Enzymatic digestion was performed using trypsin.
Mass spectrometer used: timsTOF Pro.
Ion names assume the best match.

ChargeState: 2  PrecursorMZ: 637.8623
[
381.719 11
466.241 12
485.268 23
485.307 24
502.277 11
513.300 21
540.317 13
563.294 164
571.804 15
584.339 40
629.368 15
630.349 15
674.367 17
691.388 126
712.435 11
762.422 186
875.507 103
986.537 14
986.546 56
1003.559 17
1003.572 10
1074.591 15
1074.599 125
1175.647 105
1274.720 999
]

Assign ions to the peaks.
466.241 [y4], 563.294 [y5], 691.388 [y6], 762.422 [y7], 381.719 [y7++], 875.507 [y8], 1003.572 [y9], 1074.599 [y10], 1175.647 [y11], 513.300 [b5], 584.339 [b6], 712.435 [b7], 674.367 [y6-NH3], 986.546 [y9-NH3], 485.307 [a5], 1274.720 [parent]

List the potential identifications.
VTAQLAKPYAGR (high)